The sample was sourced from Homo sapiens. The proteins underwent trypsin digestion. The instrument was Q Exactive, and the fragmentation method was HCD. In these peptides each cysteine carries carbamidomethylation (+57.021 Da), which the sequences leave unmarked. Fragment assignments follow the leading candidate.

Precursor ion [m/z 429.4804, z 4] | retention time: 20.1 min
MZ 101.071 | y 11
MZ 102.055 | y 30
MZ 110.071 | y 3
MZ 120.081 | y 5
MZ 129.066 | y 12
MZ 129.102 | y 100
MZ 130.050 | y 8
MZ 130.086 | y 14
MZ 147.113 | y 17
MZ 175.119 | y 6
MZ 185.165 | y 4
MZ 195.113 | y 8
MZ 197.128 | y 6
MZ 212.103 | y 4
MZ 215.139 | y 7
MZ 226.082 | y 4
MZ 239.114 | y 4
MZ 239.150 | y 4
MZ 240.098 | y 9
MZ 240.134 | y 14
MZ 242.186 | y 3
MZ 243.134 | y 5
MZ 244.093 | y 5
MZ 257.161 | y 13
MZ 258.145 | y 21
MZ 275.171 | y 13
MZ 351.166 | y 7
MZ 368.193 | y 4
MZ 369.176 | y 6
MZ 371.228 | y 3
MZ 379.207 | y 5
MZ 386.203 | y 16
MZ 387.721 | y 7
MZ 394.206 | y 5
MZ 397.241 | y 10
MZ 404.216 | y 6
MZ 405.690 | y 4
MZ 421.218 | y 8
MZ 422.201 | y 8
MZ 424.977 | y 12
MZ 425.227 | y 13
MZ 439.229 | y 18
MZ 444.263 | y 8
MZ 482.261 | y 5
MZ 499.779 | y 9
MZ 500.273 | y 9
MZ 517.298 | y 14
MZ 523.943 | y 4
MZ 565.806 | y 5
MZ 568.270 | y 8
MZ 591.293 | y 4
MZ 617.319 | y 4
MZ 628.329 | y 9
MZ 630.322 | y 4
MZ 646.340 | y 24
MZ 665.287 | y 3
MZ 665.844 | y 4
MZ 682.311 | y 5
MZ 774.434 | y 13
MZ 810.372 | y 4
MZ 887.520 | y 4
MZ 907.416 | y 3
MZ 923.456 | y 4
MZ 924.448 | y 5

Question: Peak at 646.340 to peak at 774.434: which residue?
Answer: Observed difference: 128.094. Matching residue: lysine (K). Residue mass: 128.095.

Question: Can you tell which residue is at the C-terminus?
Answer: Lysine (K)

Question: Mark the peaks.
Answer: 147.113 (y1 +K), 275.171 (y2 +Q), 404.216 (y3 +E), 517.298 (y4 +L), 646.340 (y5 +E), 774.434 (y6 +K), 387.721 (y6 2+), 887.520 (y7 +L), 444.263 (y7 2+), 565.806 (y9 2+ +NE), 630.322 (y10 2+ +E), 665.844 (y11 2+ +A), 129.102 (y1-H2O), 130.086 (y1-NH3), 257.161 (y2-H2O), 258.145 (y2-NH3), 386.203 (y3-H2O), 500.273 (y4-NH3), 628.329 (y5-H2O), 379.207 (y6-NH3 2+), 499.779 (y8-H2O 2+), 239.114 (b2-H2O), 240.098 (b2-NH3), 368.193 (b3-NH3), 439.229 (b4-NH3), 568.270 (b5-NH3), 682.311 (b6-NH3), 810.372 (b7-H2O), 405.690 (b7-H2O 2+), 923.456 (b8-H2O), 924.448 (b8-NH3), 591.293 (b10-NH3 2+), 101.071 (a1), 424.977 (parent-H2O 4+), 425.227 (parent-NH3 4+), 215.139 (int(EL-CO)), 226.082 (int(EN-H2O)), 242.186 (int(LK)), 243.134 (int(EL)), 244.093 (int(EN)), 371.228 (int(ELK)), 102.055 (imm. E)

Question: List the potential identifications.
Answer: QQKAENELKELEQK 0.99

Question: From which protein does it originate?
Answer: Myosin-11 (MYH11, P35749), residues 868 to 881.

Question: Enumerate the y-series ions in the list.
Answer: y1, y2, y3, y4, y5, y6, y7, y9, y10 and y11.

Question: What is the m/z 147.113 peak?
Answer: m/z 147.113 corresponds to y1, i.e. the last residue (K), charge 1+.